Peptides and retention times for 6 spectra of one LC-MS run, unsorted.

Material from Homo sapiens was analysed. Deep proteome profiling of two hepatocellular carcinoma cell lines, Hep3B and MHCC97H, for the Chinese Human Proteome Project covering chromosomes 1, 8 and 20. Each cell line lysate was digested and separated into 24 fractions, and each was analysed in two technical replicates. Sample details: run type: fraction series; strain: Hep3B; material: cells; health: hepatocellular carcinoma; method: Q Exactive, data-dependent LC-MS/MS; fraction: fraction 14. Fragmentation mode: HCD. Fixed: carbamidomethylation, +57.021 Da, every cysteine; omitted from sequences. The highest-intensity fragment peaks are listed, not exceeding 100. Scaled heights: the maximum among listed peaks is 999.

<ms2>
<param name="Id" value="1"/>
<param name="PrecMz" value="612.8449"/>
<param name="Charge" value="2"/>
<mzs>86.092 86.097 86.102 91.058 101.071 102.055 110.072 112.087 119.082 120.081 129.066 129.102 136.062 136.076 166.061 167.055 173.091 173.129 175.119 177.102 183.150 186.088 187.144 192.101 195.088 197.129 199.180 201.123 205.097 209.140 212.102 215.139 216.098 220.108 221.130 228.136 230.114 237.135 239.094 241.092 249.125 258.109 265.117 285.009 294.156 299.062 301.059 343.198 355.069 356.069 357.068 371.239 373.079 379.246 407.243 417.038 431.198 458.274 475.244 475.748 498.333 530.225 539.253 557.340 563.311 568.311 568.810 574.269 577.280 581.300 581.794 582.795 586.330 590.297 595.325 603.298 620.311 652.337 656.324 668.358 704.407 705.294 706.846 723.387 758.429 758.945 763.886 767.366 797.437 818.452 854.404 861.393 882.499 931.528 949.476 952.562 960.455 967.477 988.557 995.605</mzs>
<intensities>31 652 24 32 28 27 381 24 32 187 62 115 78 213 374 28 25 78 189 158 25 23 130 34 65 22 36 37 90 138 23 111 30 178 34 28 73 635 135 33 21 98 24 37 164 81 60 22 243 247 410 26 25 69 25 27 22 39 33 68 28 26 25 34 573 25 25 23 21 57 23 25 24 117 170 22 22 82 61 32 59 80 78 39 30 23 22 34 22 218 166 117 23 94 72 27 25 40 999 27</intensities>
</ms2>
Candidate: VHGINFVSPVR (prob. 0.99)
Assigned peaks: 86.097 [L/I immonium], 110.072 [H immonium], 112.087 [R-NH3 immonium], 120.081 [F immonium], 175.119 [y1], 195.088 [int. HG], 197.129 [int. PV], 209.140 [a2], 228.136 [int. IN], 237.135 [b2], 294.156 [b3], 371.239 [y3], 379.246 [a4], 407.243 [b4], 458.274 [y4], 557.340 [y5], 563.311 [y10(2+)], 668.358 [b6], 704.407 [y6], 818.452 [y7], 931.528 [y8], 988.557 [y9]
Eluted at 27.6 min

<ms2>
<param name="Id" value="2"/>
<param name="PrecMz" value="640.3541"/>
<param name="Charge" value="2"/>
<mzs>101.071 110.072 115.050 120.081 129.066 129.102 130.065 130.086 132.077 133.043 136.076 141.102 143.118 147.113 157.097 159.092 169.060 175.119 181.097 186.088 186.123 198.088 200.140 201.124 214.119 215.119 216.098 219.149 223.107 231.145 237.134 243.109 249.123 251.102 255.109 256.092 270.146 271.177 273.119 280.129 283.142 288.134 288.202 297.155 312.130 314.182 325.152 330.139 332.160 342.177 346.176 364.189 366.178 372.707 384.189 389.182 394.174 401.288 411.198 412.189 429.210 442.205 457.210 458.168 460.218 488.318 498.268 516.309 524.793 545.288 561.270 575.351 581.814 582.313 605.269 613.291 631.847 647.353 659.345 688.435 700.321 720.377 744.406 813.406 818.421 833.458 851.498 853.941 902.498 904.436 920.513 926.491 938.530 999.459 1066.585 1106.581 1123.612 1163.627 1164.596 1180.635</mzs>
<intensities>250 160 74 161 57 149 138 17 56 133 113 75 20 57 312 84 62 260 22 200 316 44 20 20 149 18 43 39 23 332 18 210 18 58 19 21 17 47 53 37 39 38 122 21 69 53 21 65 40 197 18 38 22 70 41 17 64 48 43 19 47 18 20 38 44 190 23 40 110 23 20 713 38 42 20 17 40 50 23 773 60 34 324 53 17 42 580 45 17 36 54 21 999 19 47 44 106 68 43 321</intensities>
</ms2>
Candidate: VGGQSYLSSILR (prob. 0.99)
Assigned peaks: 101.071 [Q immonium], 115.050 [int. GG], 129.102 [a2], 136.076 [Y immonium], 157.097 [b2], 175.119 [y1], 186.088 [int. GQ], 186.123 [a3], 198.088 [int. QS-H2O], 201.124 [int. LS], 214.119 [b3], 216.098 [int. QS], 223.107 [int. SY-CO], 243.109 [int. GGQ], 251.102 [int. SY], 255.109 [int. GQS-H2O], 271.177 [y2-NH3], 273.119 [int. GQS], 288.202 [y2], 314.182 [a4], 325.152 [b4-NH3], 330.139 [int. GGQS], 342.177 [b4], 346.176 [int. SYL-H2O], 364.189 [int. SYL], 401.288 [y3], 411.198 [b5-H2O], 429.210 [b5], 488.318 [y4], 524.793 [y9-H2O(2+)], 575.351 [y5], 581.814 [y11-H2O(2+)], 582.313 [y11-H2O(2+) isotope], 631.847 [parent-NH3(2+)], 688.435 [y6], 851.498 [y7], 920.513 [y8-H2O], 938.530 [y8], 1066.585 [y9], 1106.581 [y10-NH3], 1123.612 [y10], 1180.635 [y11]
Eluted at 37.0 min

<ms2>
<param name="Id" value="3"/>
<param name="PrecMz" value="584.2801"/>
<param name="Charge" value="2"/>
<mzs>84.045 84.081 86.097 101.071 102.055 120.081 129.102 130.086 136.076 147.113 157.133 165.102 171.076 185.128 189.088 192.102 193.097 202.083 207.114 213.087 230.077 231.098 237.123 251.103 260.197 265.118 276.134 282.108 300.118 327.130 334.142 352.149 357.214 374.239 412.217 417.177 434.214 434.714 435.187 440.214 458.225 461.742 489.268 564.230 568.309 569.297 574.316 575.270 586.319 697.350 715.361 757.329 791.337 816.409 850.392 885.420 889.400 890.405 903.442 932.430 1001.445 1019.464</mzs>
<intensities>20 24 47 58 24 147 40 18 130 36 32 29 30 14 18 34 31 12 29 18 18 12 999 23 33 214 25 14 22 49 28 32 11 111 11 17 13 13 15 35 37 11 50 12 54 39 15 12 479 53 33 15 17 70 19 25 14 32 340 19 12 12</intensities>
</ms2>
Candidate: TYSTEPN[Deamidated]NLK (prob. 0.98)
Assigned peaks: 84.045 [E-H2O immonium], 84.081 [K-NH3 immonium], 86.097 [L/I immonium], 102.055 [E immonium], 129.102 [y1-H2O], 130.086 [y1-NH3], 136.076 [Y immonium], 147.113 [y1], 171.076 [int. ST-H2O], 189.088 [int. ST], 202.083 [int. N[Deamidated]N-CO], 213.087 [int. PN[Deamidated]], 230.077 [int. N[Deamidated]N], 231.098 [int. TE], 237.123 [a2], 251.103 [int. YS], 260.197 [y2], 265.118 [b2], 327.130 [int. PN[Deamidated]N], 334.142 [b3-H2O], 352.149 [b3], 357.214 [y3-NH3], 374.239 [y3], 435.187 [b4-H2O], 440.214 [int. PN[Deamidated]NL], 489.268 [y4], 564.230 [b5-H2O], 569.297 [y5-NH3], 575.270 [parent-H2O(2+)], 586.319 [y5], 697.350 [y6-H2O], 715.361 [y6], 816.409 [y7], 903.442 [y8]
Eluted at 15.3 min

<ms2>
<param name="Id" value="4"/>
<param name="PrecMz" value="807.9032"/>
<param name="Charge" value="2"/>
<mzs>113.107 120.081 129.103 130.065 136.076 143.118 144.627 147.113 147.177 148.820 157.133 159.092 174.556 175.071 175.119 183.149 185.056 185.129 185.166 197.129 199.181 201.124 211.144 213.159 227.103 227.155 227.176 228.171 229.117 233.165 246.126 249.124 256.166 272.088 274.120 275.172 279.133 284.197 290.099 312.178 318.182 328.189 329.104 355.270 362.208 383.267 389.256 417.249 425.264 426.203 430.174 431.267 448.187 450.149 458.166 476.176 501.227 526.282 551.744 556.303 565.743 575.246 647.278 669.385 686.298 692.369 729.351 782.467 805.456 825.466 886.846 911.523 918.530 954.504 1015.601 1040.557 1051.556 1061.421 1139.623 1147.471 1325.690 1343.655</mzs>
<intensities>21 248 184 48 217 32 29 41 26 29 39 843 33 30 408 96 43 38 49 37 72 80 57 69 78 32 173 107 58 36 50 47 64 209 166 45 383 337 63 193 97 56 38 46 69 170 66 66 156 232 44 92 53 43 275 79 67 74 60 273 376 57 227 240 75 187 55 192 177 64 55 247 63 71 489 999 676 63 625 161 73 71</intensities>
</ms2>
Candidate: DSSWVEELLMLHR (prob. 0.99)
Assigned peaks: 159.092 [W immonium], 175.071 [a2], 175.119 [y1], 185.056 [b2-H2O], 199.181 [int. LL-CO], 201.124 [int. VE-CO], 227.176 [int. LL], 229.117 [int. VE], 246.126 [int. SW-CO], 272.088 [b3-H2O], 274.120 [int. SW], 290.099 [b3], 312.178 [y2], 425.264 [y3], 458.166 [b4-H2O], 476.176 [b4], 556.303 [y4], 575.246 [b5], 669.385 [y5], 782.467 [y6], 1040.557 [y8], 1139.623 [y9]
Eluted at 49.0 min

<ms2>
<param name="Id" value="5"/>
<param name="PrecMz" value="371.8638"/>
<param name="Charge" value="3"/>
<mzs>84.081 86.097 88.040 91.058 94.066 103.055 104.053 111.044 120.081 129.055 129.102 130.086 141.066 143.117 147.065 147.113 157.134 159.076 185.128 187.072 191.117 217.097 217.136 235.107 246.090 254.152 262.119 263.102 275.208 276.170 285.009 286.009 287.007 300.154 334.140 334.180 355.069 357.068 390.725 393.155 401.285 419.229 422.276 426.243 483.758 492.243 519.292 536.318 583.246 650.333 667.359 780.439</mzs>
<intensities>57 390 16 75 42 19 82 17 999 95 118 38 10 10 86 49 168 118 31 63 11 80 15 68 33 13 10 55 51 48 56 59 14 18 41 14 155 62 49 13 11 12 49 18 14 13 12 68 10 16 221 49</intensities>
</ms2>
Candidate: FDAIMNFKK (prob. 0.99)
Assigned peaks: 84.081 [K-NH3 immonium], 86.097 [L/I immonium], 88.040 [D immonium], 104.053 [M immonium], 120.081 [F immonium], 129.102 [y1-H2O], 130.086 [y1-NH3], 147.113 [y1], 157.134 [int. AI-CO], 159.076 [int. DA-CO], 185.128 [int. AI], 187.072 [int. DA], 235.107 [a2], 246.090 [int. MN], 262.119 [int. NF], 263.102 [b2], 275.208 [y2], 276.170 [int. FK], 300.154 [int. DAI], 334.140 [b3], 334.180 [y5(2+)], 390.725 [y6(2+)], 422.276 [y3], 426.243 [y7(2+)], 483.758 [y8(2+)], 519.292 [y4-NH3], 536.318 [y4], 650.333 [y5-NH3], 667.359 [y5], 780.439 [y6]
Eluted at 27.9 min

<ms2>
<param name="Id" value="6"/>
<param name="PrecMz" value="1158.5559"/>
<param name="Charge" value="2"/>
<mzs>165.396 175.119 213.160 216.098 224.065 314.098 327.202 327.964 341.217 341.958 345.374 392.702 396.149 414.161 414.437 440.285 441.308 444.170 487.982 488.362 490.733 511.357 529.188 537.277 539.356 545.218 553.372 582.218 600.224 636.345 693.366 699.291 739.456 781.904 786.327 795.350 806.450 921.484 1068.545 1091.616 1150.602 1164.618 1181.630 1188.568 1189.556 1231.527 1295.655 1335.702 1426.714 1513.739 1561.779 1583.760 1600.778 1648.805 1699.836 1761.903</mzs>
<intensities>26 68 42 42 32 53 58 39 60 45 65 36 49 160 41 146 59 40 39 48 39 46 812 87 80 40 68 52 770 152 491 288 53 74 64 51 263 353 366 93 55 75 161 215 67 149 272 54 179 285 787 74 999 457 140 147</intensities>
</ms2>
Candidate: QSSQDAVSSMNLFDLGGQYLR (prob. 0.90)
Assigned peaks: 175.119 [y1], 216.098 [b2], 414.161 [b4-NH3], 529.188 [b5-NH3], 600.224 [b6-NH3], 636.345 [y5], 693.366 [y6], 699.291 [b7-NH3], 786.327 [b8-NH3], 806.450 [y7], 921.484 [y8], 1068.545 [y9], 1181.630 [y10], 1231.527 [b12-NH3], 1426.714 [y12], 1513.739 [y13], 1583.760 [y14-NH3], 1600.778 [y14], 1699.836 [y15]
Eluted at 54.0 min